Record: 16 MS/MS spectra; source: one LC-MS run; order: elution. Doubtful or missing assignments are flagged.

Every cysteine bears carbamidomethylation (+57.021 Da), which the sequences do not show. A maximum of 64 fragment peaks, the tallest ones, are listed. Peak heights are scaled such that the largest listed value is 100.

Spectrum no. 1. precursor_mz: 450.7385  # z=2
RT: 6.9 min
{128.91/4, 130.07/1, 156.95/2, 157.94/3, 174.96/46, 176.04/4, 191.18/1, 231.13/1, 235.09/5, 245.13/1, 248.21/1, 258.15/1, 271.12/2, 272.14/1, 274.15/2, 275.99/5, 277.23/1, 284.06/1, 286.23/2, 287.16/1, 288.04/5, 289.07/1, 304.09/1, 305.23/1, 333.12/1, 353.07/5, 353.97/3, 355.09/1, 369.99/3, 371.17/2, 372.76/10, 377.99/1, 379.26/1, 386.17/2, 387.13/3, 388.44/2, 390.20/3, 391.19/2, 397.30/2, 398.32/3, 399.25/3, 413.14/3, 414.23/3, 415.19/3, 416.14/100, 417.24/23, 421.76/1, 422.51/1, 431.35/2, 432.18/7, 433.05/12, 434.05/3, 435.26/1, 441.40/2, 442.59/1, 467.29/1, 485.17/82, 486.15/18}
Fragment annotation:
m/z 174.96: y1
m/z 353.07: b4-NH3
m/z 369.99: b4
m/z 416.14: y4
m/z 417.24: y4 isotope
m/z 485.17: b5
m/z 486.15: b5 isotope
Likeliest peptide: AAARDPGSR, 98%
Elemental formula: C35H61N15O13
Share of listed intensity explained: 68%
Bonds covered: 3 of 8
Protein: Transcription termination/antitermination protein NusA (nusA, P0AFF8)
Organism: Escherichia coli

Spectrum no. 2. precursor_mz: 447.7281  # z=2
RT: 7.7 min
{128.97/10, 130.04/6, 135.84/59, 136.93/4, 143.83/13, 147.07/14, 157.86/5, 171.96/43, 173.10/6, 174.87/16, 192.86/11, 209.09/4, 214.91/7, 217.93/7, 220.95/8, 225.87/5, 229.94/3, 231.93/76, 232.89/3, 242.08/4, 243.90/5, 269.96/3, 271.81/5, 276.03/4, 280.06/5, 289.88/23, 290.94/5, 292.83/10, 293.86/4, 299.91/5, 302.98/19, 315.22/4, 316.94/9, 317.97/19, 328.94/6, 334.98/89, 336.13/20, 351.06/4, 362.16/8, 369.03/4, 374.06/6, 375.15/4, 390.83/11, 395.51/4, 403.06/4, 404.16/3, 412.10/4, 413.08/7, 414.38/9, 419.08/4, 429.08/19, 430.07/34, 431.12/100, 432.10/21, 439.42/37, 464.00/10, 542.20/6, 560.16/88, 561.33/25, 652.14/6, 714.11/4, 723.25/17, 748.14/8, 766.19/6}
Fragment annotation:
m/z 128.97: y1-H2O
m/z 135.84: imm Y
m/z 143.83: a2
m/z 147.07: y1
m/z 171.96: b2
m/z 302.98: y2
m/z 316.94: b3-H2O
m/z 317.97: b3-NH3
m/z 334.98: b3
m/z 362.16: y6++
m/z 374.06: y3
m/z 390.83: y7++
m/z 413.08: y4-H2O
m/z 431.12: y4
m/z 432.10: y4 isotope
m/z 439.42: precursor-NH3++
m/z 464.00: b4
m/z 542.20: y5-H2O
m/z 560.16: y5
m/z 561.33: y5 isotope
m/z 723.25: y6
m/z 748.14: b7
Likeliest peptide: NGYEGARK, 99%
Elemental formula: C37H59N13O13
Share of listed intensity explained: 62%
Bonds covered: 7 of 7
Protein: NADH-quinone oxidoreductase subunit F (nuoF, P31979)
Organism: Escherichia coli

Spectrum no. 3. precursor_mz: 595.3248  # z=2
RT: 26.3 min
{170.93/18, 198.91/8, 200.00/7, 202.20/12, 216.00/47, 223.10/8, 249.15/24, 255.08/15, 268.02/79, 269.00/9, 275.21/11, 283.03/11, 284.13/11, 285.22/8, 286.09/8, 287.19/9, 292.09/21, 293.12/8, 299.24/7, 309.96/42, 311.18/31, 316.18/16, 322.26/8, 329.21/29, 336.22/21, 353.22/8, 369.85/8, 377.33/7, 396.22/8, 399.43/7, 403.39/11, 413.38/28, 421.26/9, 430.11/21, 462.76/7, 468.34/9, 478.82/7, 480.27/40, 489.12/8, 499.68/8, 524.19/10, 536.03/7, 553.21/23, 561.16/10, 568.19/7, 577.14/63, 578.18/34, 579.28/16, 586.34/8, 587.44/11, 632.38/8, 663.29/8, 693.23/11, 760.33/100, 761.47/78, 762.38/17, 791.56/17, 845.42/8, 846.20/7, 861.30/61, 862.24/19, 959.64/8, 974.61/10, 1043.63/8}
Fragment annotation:
m/z 198.91: b2-NH3
m/z 216.00: b2
m/z 329.21: b3
m/z 430.11: b4
m/z 478.82: y8-H2O++
m/z 586.34: precursor-H2O++
m/z 663.29: y5
m/z 760.33: y6
m/z 861.30: y7
m/z 862.24: y7 isotope
m/z 974.61: y8
Likeliest peptide: NTLTPTQMRK, 99%
Elemental formula: C49H88N16O16S
Share of listed intensity explained: 26%
Bonds covered: 4 of 9
Protein: GTPase Der (der, P0A6P6)
Organism: Escherichia coli

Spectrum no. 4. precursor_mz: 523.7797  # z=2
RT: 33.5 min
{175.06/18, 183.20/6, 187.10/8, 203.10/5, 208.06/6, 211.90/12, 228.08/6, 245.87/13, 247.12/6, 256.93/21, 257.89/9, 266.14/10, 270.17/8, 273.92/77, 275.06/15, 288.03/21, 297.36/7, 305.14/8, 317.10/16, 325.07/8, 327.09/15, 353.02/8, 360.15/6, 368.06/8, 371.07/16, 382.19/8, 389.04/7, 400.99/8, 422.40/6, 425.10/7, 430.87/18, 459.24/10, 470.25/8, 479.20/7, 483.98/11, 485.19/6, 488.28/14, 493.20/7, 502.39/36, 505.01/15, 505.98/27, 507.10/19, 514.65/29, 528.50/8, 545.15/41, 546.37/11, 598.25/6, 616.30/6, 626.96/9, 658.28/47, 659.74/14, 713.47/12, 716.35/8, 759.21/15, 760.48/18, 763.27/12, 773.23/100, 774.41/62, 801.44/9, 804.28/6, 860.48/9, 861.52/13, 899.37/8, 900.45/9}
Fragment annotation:
m/z 187.10: b2
m/z 288.03: b3
m/z 317.10: y3
m/z 371.07: b4-H2O
m/z 389.04: b4
m/z 430.87: y8++
m/z 488.28: y9++
m/z 514.65: precursor-H2O++
m/z 545.15: y5
m/z 598.25: b6-H2O
m/z 616.30: b6
m/z 658.28: y6
m/z 759.21: y7 or a8
m/z 860.48: y8
m/z 900.45: b9
Likeliest peptide: ADTTLNNGLK, 99%
Elemental formula: C43H75N13O17
Share of listed intensity explained: 26%
Bonds covered: 8 of 9
Protein: D-xylose-binding periplasmic protein (xylF, P37387)
Organism: Escherichia coli

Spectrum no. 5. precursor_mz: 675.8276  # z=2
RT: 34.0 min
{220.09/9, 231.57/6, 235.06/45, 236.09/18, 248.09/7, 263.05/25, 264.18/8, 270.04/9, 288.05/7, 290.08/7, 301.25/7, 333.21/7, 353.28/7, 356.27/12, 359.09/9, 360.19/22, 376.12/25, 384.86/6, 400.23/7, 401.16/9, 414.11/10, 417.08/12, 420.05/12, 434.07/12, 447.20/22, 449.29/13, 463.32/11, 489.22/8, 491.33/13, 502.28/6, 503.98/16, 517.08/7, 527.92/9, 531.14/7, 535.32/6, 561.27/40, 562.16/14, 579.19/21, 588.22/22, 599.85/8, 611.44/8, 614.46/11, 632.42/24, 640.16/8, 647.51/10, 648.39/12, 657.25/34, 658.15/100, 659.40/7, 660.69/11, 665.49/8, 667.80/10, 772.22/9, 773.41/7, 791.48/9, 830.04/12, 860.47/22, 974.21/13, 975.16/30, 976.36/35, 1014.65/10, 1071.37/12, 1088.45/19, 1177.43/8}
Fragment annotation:
m/z 235.06: a2
m/z 263.05: b2
m/z 360.19: y3
m/z 376.12: b3
m/z 447.20: y4
m/z 463.32: a4
m/z 491.33: b4
m/z 503.98: y5
m/z 561.27: y6
m/z 562.16: y6 isotope
m/z 588.22: b5-NH3
m/z 772.22: b7-H2O
m/z 860.47: y9
m/z 975.16: y10
m/z 1071.37: y11-NH3
m/z 1088.45: y11
Likeliest peptide: YVLDNGQGGSGQR, 99%
Elemental formula: C55H87N19O21
Share of listed intensity explained: 36%
Bonds covered: 7 of 12
Protein: Tryptophan biosynthesis protein TrpCF (trpC, Q8X7B7)
Organism: Escherichia coli

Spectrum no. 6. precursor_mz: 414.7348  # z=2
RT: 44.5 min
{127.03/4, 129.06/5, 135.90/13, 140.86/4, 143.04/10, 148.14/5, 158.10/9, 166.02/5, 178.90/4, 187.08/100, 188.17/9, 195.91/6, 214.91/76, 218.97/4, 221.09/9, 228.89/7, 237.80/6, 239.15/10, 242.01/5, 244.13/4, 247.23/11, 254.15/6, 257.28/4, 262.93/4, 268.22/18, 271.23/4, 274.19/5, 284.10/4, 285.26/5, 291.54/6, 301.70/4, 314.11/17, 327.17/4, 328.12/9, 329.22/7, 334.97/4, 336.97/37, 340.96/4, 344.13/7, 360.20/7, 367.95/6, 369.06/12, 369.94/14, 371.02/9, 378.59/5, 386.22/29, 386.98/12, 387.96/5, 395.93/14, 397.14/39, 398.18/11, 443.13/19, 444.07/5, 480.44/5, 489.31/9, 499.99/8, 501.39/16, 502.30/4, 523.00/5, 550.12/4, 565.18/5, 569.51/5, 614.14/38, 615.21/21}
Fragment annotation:
m/z 187.08: a2
m/z 214.91: b2
m/z 328.12: b3
m/z 369.06: y4-NH3
m/z 386.22: y4
m/z 443.13: b4
m/z 444.07: b4 isotope
m/z 501.39: y5
m/z 502.30: y5 isotope
m/z 614.14: y6
Likeliest peptide: TLLDGPGR, 90%
Elemental formula: C35H61N11O12
Share of listed intensity explained: 40%
Bonds covered: 3 of 7
Protein: Uncharacterized protein YjcZ (yjcZ, P39267)
Organism: Escherichia coli

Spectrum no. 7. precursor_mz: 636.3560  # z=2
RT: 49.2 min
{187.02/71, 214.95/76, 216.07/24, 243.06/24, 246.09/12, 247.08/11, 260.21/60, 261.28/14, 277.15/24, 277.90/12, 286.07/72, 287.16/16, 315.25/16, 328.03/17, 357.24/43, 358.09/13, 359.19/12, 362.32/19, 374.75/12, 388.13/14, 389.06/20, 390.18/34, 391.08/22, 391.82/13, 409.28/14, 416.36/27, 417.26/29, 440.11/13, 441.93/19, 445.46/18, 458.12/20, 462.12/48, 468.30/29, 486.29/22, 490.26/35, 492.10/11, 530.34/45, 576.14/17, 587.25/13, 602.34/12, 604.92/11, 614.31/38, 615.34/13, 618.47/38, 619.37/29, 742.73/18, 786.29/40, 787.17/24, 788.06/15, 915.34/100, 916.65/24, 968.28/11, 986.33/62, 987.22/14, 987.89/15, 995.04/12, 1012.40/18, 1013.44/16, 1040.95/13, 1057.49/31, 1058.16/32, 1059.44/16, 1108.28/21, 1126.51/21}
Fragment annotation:
m/z 187.02: a2
m/z 214.95: b2
m/z 243.06: y2-NH3
m/z 260.21: y2
m/z 286.07: b3
m/z 357.24: b4
m/z 358.09: b4 isotope
m/z 416.36: y4
m/z 458.12: a5 or y8++
m/z 468.30: b5-H2O
m/z 486.29: b5
m/z 530.34: y5
m/z 614.31: b6
m/z 615.34: b6 isotope
m/z 786.29: y7
m/z 787.17: y7 isotope
m/z 915.34: y8
m/z 986.33: y9
m/z 987.22: y9 isotope
m/z 1012.40: b10
m/z 1057.49: y10
Likeliest peptide: TLAAEQQNGVLK, 99%
Elemental formula: C54H94N16O19
Share of listed intensity explained: 51%
Bonds covered: 8 of 11
Protein: Aminodeoxychorismate lyase (pabC, P28305)
Organism: Escherichia coli

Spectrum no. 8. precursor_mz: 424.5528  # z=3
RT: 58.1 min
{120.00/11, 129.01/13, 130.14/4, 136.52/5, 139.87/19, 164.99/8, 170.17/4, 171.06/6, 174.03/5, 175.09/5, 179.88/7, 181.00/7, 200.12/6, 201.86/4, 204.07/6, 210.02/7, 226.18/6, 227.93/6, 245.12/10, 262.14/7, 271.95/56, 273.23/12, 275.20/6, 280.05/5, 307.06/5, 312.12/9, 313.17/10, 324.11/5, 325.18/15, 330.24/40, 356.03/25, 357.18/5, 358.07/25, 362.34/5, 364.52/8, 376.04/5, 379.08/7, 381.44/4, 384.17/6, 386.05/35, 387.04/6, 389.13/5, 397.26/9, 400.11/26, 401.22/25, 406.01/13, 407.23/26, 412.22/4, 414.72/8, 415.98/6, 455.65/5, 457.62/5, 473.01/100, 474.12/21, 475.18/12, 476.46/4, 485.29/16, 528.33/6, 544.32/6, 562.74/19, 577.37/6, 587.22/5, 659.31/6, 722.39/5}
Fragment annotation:
m/z 171.06: b1
m/z 271.95: b2
m/z 400.11: b6++
m/z 587.22: y5
Likeliest peptide: (ac)-KTM(ox)HEIIGER, 45%

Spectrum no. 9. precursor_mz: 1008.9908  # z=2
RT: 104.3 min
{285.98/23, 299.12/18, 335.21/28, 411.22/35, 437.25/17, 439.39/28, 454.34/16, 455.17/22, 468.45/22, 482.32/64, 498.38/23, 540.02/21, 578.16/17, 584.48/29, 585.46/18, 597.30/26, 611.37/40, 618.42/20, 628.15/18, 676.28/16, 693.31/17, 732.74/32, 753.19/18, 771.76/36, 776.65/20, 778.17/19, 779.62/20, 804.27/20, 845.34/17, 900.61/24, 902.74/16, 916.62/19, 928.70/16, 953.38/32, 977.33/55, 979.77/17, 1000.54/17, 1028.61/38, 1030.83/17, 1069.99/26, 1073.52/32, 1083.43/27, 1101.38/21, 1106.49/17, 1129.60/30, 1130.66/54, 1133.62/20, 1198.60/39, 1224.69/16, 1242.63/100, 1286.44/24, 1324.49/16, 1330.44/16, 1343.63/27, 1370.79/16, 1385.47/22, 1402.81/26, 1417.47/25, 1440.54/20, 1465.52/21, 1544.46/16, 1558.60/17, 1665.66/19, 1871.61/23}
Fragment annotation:
m/z 335.21: y3
m/z 411.22: b4
m/z 454.34: a5
m/z 482.32: b5
m/z 498.38: y4
m/z 732.74: y13++
m/z 804.27: y15++
m/z 845.34: y7
m/z 916.62: y8
m/z 953.38: y18++
Likeliest peptide: (pyro)-QALDAAGFKDTAIM(ox)SYSTK, 99%
Elemental formula: C88H137N21O31S
Share of listed intensity explained: 18%
Bonds covered: 8 of 18
Protein: Delta-aminolevulinic acid dehydratase (hemB, P0ACB2)
Organism: Escherichia coli

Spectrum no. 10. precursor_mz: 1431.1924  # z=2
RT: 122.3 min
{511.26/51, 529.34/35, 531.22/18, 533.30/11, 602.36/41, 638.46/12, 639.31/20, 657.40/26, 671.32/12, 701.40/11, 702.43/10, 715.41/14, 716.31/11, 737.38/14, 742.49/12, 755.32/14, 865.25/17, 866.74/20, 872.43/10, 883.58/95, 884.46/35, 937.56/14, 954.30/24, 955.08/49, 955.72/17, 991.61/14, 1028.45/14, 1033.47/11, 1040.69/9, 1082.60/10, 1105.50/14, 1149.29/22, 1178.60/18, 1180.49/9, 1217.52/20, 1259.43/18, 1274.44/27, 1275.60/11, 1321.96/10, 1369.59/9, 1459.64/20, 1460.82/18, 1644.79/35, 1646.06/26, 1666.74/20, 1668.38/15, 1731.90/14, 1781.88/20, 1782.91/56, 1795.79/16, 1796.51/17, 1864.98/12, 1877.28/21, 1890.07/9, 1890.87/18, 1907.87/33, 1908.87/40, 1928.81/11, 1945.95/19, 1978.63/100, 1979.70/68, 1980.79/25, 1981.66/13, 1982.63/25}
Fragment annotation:
m/z 511.26: y5-H2O
m/z 529.34: y5
m/z 531.22: b5
m/z 602.36: b6
m/z 639.31: y6-H2O
m/z 657.40: y6
m/z 715.41: b7
m/z 883.58: y8
m/z 884.46: y8 isotope
m/z 954.30: y9
m/z 1178.60: y11-NH3
m/z 1217.52: b11
m/z 1274.44: b12
m/z 1275.60: b12 isotope
m/z 1459.64: y13
m/z 1460.82: y13 isotope
m/z 1644.79: y15
m/z 1666.74: b15
m/z 1781.88: y16
m/z 1890.87: b17-NH3
m/z 1907.87: b17
m/z 1908.87: b17 isotope
m/z 1978.63: b18
m/z 1979.70: b18 isotope
Likeliest peptide: (pyro)-QAYGQALAMYHGQTYQIAPEQPLGDK, 90%
Elemental formula: C128H189N33O40S
Share of listed intensity explained: 55%
Bonds covered: 12 of 25
Protein: Intermembrane phospholipid transport system binding protein MlaC (mlaC, P0ADV7)
Organism: Escherichia coli

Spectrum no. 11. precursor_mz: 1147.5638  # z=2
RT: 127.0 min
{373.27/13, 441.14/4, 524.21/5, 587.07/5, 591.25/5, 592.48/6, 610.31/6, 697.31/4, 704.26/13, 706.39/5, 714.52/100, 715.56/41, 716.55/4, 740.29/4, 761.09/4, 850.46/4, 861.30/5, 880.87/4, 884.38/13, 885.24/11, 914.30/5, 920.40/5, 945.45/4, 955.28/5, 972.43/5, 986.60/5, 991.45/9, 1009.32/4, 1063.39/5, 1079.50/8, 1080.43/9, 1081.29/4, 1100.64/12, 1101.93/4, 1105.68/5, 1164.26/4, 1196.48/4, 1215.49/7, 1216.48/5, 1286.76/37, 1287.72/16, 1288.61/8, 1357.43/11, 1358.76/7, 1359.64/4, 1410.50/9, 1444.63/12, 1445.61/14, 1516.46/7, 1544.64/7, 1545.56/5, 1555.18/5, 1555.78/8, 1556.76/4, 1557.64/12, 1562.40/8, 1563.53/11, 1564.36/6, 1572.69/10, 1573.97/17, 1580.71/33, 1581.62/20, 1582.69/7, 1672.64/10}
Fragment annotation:
m/z 373.27: y3
m/z 704.26: b7-H2O
m/z 714.52: y6
m/z 715.56: y6 isotope
m/z 850.46: b8
m/z 884.38: y8
m/z 920.40: b9-NH3
m/z 991.45: b10-NH3
m/z 1079.50: b11
m/z 1100.64: y10
m/z 1286.76: y12
m/z 1287.72: y12 isotope
m/z 1357.43: y13
m/z 1410.50: b14
m/z 1444.63: y14
m/z 1445.61: y14 isotope
m/z 1555.78: y15-NH3
m/z 1556.76: y15-NH3 isotope
m/z 1563.53: b16-NH3
m/z 1564.36: b16-NH3 isotope
m/z 1572.69: y15
m/z 1580.71: b16
m/z 1581.62: b16 isotope
Likeliest peptide: ASTTM(ox)DVQSAADDTGLPMLVVR, 90%
Elemental formula: C94H160N26O36S2
Share of listed intensity explained: 63%
Bonds covered: 9 of 21
Protein: Outer membrane protein assembly factor BamC (bamC, P0A903)
Organism: Escherichia coli

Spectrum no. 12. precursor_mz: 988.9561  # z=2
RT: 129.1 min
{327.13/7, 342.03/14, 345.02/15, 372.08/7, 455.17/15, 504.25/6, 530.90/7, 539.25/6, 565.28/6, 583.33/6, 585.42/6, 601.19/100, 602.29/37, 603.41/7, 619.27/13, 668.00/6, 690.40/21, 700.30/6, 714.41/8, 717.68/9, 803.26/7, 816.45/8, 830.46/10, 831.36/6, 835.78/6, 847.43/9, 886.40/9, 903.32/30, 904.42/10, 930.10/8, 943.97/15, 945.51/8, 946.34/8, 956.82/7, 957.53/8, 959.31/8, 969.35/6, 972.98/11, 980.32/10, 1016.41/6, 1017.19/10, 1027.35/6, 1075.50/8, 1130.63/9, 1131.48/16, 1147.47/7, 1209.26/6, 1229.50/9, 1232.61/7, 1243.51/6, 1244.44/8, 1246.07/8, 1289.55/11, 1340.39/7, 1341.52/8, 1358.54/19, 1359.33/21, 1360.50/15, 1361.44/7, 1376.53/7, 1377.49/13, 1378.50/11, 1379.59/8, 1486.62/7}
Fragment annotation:
m/z 327.13: b4-NH3
m/z 504.25: y4
m/z 583.33: y5-H2O
m/z 601.19: y5
m/z 602.29: y5 isotope
m/z 714.41: y6
m/z 830.46: b8-NH3
m/z 831.36: b8-NH3 isotope
m/z 847.43: b8
m/z 886.40: y8
m/z 903.32: y16++
m/z 959.31: b9-NH3
m/z 980.32: precursor-H2O++
m/z 1130.63: y10
m/z 1243.51: y11
m/z 1358.54: b13-H2O
m/z 1376.53: b13
m/z 1486.62: y13
Likeliest peptide: NGGDM(ox)GWLEDATIPDELK, 90%
Elemental formula: C84H129N21O32S
Share of listed intensity explained: 41%
Bonds covered: 8 of 17
Protein: Periplasmic chaperone PpiD (ppiD, P0ADY1)
Organism: Escherichia coli

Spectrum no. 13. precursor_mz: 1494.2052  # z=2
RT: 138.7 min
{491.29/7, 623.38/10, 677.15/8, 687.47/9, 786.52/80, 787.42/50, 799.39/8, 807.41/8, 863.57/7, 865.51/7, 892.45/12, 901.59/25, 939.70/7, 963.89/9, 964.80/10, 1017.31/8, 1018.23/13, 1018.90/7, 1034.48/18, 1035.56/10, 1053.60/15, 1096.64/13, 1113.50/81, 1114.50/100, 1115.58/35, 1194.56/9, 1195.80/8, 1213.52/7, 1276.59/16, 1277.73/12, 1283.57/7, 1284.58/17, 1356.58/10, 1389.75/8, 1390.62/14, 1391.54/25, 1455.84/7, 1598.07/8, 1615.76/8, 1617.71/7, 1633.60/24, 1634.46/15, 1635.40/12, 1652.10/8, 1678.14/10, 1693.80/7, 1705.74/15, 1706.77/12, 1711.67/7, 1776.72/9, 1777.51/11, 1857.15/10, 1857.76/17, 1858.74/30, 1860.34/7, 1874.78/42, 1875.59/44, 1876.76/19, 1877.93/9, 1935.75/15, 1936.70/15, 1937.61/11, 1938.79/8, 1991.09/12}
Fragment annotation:
m/z 786.52: y7
m/z 787.42: y7 isotope
m/z 901.59: y8
m/z 1034.48: b10-H2O
m/z 1113.50: y10
m/z 1194.56: b11-H2O
m/z 1276.59: y11
m/z 1277.73: y11 isotope
m/z 1283.57: b12
m/z 1390.62: y12
m/z 1615.76: y14-H2O
m/z 1633.60: y14
m/z 1634.46: y14 isotope
m/z 1693.80: b16-H2O
m/z 1711.67: b16
m/z 1857.76: b17-NH3
m/z 1874.78: b17
m/z 1875.59: b17 isotope
m/z 1935.75: y17
m/z 1936.70: y17 isotope
Likeliest peptide: GVNDFTYAIACAAENNYPDDPNTTLIK, 90%
Elemental formula: C130H195N33O46S
Share of listed intensity explained: 47%
Bonds covered: 8 of 26
Protein: Type I restriction enzyme EcoKI endonuclease subunit (hsdR, P08956)
Organism: Escherichia coli

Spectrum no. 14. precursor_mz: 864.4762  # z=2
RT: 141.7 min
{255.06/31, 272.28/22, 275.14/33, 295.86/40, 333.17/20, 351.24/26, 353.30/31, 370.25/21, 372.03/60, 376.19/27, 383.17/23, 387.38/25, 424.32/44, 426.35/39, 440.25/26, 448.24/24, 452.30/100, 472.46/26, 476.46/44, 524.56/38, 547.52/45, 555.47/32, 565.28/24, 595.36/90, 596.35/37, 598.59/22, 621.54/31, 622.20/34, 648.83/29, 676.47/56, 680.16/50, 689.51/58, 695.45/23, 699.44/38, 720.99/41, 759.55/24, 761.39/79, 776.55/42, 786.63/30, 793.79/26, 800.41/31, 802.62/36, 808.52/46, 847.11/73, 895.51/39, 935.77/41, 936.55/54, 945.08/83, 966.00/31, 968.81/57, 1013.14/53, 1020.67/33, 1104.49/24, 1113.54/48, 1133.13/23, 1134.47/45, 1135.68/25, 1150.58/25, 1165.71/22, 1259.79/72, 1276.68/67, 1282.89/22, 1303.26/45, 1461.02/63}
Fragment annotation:
m/z 353.30: b4
m/z 448.24: y4
m/z 452.30: b5
m/z 595.36: y5
m/z 596.35: y5 isotope
m/z 676.47: b7-H2O
m/z 935.77: y8
m/z 1020.67: b10
m/z 1276.68: y11
Likeliest peptide: (pyro)-QLAGVNQVQVLFATEK, 99%
Elemental formula: C78H126N20O24
Share of listed intensity explained: 19%
Bonds covered: 6 of 15
Protein: Zinc/cadmium/lead-transporting P-type ATPase (zntA, P37617)
Organism: Escherichia coli

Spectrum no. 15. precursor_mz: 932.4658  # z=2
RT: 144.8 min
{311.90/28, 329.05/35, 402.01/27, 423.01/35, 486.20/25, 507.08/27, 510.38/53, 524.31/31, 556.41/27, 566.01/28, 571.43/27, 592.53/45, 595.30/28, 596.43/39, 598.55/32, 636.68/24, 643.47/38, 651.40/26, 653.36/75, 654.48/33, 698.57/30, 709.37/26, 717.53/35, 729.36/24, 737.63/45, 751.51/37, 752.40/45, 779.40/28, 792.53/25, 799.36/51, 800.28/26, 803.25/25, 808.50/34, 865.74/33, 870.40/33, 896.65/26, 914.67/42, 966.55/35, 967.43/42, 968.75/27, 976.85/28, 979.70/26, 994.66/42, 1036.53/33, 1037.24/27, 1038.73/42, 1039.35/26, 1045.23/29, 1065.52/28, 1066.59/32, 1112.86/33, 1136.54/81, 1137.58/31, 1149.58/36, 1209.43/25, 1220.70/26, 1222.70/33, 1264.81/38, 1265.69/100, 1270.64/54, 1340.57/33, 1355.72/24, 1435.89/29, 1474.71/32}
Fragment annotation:
m/z 510.38: y4
m/z 524.31: b5
m/z 595.30: b6
m/z 737.63: y6
m/z 799.36: b8
m/z 800.28: b8 isotope
m/z 865.74: y7
m/z 870.40: b9
m/z 994.66: y8
m/z 1065.52: y9
m/z 1340.57: y12
m/z 1435.89: y13-H2O
Likeliest peptide: (pyro)-QMPALAGFAEQNISFTR, 99%
Elemental formula: C83H126N22O25S
Share of listed intensity explained: 19%
Bonds covered: 7 of 16
Protein: Inner membrane protein YejM (yejM, P0AD29)
Organism: Escherichia coli

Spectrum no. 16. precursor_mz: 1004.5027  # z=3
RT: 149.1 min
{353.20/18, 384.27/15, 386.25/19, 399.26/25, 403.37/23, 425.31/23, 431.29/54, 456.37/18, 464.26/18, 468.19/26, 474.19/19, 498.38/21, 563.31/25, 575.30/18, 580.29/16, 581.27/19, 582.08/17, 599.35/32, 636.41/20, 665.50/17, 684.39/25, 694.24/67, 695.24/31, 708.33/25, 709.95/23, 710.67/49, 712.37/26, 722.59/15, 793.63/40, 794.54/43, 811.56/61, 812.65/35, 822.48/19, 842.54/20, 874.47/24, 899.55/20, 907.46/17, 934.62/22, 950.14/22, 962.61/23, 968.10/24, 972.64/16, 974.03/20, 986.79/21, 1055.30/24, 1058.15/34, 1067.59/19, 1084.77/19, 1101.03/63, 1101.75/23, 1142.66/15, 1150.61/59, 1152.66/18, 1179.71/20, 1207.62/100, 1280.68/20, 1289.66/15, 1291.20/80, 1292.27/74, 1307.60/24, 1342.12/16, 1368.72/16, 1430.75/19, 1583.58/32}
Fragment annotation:
m/z 386.25: y4-NH3
m/z 403.37: y4
m/z 431.29: b4
m/z 456.37: y5-H2O
m/z 474.19: y5
m/z 581.27: b6-H2O
m/z 599.35: b6
m/z 712.37: b7
m/z 811.56: b8
m/z 812.65: b8 isotope
m/z 1101.03: y21++
m/z 1150.61: y22++
m/z 1291.20: y25++
m/z 1342.12: y26++
Likeliest peptide: LTDTPAIVSTDADEMSTQMAKLFAAAGQK, 90%
Elemental formula: C128H211N33O46S2
Share of listed intensity explained: 29%
Bonds covered: 7 of 28
Protein: Chaperone protein HtpG (htpG, P0A6Z5)
Organism: Escherichia coli

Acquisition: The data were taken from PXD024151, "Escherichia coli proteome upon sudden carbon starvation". The sample was sourced from Escherichia coli. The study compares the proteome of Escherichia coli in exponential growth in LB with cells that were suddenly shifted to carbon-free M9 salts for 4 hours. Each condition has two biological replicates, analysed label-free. Sample conditions: material: cells. Digestion enzyme: trypsin. Fragmentation by CID; spectra measured on LTQ Orbitrap Elite. Fragment masses are of low resolution, good to about 0.5 m/z.